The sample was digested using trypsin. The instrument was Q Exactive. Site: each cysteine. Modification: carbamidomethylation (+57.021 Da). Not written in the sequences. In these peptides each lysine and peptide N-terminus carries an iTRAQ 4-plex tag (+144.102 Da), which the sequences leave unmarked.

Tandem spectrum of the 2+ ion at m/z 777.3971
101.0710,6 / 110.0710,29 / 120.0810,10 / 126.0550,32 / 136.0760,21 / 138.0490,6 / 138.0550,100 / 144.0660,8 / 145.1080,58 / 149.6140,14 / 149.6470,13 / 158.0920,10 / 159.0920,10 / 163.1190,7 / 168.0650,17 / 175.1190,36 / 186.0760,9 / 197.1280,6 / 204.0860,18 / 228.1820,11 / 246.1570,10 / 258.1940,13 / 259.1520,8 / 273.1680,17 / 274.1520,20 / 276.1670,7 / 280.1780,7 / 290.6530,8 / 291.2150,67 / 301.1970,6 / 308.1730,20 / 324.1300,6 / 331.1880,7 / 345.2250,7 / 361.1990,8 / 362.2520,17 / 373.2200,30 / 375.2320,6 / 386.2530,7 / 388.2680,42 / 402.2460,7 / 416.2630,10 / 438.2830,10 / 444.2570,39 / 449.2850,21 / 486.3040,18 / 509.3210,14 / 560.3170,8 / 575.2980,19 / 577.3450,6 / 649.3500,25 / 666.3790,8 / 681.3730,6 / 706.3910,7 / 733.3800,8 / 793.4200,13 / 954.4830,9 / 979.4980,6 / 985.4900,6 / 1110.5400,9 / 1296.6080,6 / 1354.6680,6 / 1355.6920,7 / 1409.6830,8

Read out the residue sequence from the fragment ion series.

The neutral mass calculated from the precursor m/z 777.3971 and charge 2+ is 1552.780 Da.

y series (read from the C-terminus; start 19.018, water plus a proton):
y1 291.2150: +272.1972 = K(+144.10)
y2 362.2520: +71.0370 = A
y3 449.2850: +87.0330 = S
y4 577.3450: +128.0600 = Q
y5 706.3910: +129.0460 = E
y6 793.4200: +87.0290 = S
y7 979.4980: +186.0780 = W
y8 1110.5400: +131.0420 = M
y ion 1296.6080: +186.0680 = a gap (could be W, or A + D, or E + G, in either order)
MH+ minus the last y ion: 257.18 = L/I with the terminal +144.10

The b series is read from the N-terminus and starts from a proton (1.007):
b1 258.1940: +257.1867 = L/I with the terminal +144.10
b ion 444.2570: +186.0630 = a gap (could be W, or A + D, or E + G, in either order)
b ion 575.2980: +131.0410 = M

The steps fix L[186.0630 Da]MWSEQSAK, where a mass stands for residues that they leave open. Read L as L or I.

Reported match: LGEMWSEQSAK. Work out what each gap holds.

The gap of 186.0630 is GE, calculated 186.064.
Calculated mass 1552.780 Da; observed 1552.780 Da.

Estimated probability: 99%
Matched peaks: [(291.2150, "y1"), (145.1080, "tag ion"), (444.2570, "b3"), (449.2850, "y3"), (575.2980, "b4"), (362.2520, "y2"), (793.4200, "y6"), (258.1940, "b1"), (416.2630, "a3"), (159.0920, "Imm-W"), (1110.5400, "y8"), (560.3170, "y4-NH3"), (345.2250, "y2-NH3"), (706.3910, "y5"), (1296.6080, "y10"), (979.4980, "y7"), (101.0710, "Imm-Q"), (577.3450, "y4")]